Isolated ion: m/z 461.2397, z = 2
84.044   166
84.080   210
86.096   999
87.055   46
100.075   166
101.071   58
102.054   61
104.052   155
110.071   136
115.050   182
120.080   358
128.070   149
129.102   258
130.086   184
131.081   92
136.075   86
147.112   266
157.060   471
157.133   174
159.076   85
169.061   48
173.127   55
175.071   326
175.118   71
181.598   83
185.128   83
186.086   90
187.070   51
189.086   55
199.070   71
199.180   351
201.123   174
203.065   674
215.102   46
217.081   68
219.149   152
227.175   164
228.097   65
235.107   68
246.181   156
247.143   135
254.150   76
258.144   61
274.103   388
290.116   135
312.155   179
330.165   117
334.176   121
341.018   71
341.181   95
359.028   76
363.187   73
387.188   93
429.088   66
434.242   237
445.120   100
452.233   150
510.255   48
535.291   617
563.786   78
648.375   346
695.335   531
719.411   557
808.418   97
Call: SDALTGMVK
Posterior probability: 99%
Modifications: none
Elemental formula: C38H68N10O14S
Explained intensity: 54%
Bonds covered: 6 of 8
Neutral mass: 920.465 Da
Residues whose order the peaks leave open: S1-D2, G6-M7
Fragment annotation:
147.112: y1 +K
246.181: y2 +V
434.242: y4 +GM
535.291: y5 +T
648.375: y6 +L
719.411: y7 +A
203.065: b2 +SD
274.103: b3 +A
387.188: b4 +L
129.102: y1-H2O
130.086: y1-NH3
175.071: a2
452.233: precursor-H2O^2
131.081: int(TG-CO)
157.133: int(AL-CO)
159.076: int(TG)
185.128: int(AL)
187.070: int(DA)
290.116: int(TGM)
84.080: imm(K-NH3)
86.096: imm(L/I)
104.052: imm(M)

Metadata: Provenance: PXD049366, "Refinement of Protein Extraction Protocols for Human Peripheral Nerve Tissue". The sample was taken from Homo sapiens. The sample: material: sural nerve tissue, fresh frozen; extract: RIPA buffer then 8 M urea, Bullet Blender; dose: 10000 µg tissue. Proteins were digested with trypsin. MS/MS on Orbitrap Eclipse, fragmentation by HCD.